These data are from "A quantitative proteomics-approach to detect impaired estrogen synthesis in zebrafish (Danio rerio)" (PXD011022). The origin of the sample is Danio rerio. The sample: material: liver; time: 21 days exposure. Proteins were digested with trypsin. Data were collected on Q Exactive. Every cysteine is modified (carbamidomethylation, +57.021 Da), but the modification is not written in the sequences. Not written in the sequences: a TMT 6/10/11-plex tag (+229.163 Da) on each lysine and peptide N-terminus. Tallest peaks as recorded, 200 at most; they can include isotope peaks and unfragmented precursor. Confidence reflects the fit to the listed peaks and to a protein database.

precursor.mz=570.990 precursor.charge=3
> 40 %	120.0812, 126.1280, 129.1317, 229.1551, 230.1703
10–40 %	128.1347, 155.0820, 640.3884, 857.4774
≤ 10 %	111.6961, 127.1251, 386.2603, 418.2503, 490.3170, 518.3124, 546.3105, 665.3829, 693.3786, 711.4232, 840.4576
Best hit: TSQFFKPGMPL
Conf.: confident
Cleavages seen: 4 of 10
Termini: one end was not made by the enzyme
Order not shown by the fragments: T1-S2, F5-M9, P10-L11
Peak annotations:
- 229.1551: y2
- 418.2503: b2
- 546.3105: b3
- 693.3786: b4
- 518.3124: a3
- 665.3829: a4
- 155.0820: PG internal
- 120.0812: F immonium
- 230.1703: whole tag
- 126.1280: tag reporter
- 127.1251: tag reporter
- 128.1347: tag reporter
- 129.1317: tag reporter